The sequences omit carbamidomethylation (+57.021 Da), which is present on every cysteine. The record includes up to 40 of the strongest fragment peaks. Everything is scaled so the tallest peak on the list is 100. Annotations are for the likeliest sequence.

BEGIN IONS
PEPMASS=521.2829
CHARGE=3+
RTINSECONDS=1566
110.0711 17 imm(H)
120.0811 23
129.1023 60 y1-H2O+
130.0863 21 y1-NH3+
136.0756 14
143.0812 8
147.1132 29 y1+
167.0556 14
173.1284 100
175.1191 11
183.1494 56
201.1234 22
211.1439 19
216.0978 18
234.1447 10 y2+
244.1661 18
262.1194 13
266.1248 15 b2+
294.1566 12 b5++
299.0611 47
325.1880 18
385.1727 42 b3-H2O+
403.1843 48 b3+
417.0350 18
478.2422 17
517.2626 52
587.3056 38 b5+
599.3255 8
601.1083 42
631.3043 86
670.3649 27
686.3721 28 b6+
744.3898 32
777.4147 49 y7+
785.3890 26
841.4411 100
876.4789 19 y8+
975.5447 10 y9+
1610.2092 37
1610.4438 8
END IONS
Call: HQHIAVVSQQVTSK
Match confidence: probable
Modified residues: none | Chemical formula: C67H112N22O21 | Mass error: -6.6 ppm | Bonds covered: 7 of 13 | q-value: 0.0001 | Residues the ladder does not order: H1-Q2, I4-A5, S8-T12

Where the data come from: The origin of the sample is Schistosoma mansoni. Conditions of this sample: material: esophageal fragment; time: adult, 45 days after mouse infection. Digested with trypsin.